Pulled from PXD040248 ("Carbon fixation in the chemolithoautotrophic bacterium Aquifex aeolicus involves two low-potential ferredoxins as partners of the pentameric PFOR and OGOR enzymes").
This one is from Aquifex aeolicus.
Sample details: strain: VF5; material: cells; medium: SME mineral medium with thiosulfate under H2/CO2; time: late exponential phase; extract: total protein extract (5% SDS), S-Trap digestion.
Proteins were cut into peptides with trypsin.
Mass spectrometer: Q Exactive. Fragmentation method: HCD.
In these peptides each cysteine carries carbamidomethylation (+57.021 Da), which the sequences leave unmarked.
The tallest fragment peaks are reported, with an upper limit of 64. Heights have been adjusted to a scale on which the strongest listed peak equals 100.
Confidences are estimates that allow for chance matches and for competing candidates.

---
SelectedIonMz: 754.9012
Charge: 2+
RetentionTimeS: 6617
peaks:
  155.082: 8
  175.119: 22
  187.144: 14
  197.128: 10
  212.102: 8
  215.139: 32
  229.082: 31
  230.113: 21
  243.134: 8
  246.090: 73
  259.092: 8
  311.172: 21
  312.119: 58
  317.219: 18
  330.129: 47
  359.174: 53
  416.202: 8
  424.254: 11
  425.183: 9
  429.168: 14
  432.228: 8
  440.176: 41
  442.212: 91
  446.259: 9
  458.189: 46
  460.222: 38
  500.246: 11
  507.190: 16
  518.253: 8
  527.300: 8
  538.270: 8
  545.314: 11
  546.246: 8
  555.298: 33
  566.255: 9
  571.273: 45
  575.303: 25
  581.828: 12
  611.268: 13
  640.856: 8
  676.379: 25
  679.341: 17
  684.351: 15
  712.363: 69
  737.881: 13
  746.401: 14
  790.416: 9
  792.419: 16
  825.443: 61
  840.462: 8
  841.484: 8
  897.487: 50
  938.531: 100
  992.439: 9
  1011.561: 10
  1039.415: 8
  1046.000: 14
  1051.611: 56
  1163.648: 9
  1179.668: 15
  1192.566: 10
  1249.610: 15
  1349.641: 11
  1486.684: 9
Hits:
- (+27.99)-EATQILIHEEGIK (90%)
Mods: formylation on the N-terminus
Elemental formula: C66H109N17O23
Precursor error: -0.2 ppm
Intensity explained: 51%
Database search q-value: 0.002
Protein's organism: Aquifex aeolicus
Measured neutral mass: 1507.788 Da
Order taken from the database: I12-K13
Fragment assignments: 317.219 = y(3), 446.259 = y(4), 575.303 = y(5), 712.363 = y(6), 825.443 = y(7), 938.531 = y(8), 1051.611 = y(9), 1179.668 = y(10), 640.856 = y(11) 2+, 676.379 = y(12) 2+, 229.082 = b(2), 330.129 = b(3), 458.189 = b(4), 571.273 = b(5), 684.351 = b(6), 1192.566 = b(10), 1249.610 = b(11), 581.828 = y(10)-NH3 2+, 312.119 = b(3)-H2O, 440.176 = b(4)-H2O, 746.401 = prec-NH3 2+, 212.102 = TQ-H2O internal, 230.113 = TQ internal, 259.092 = EE internal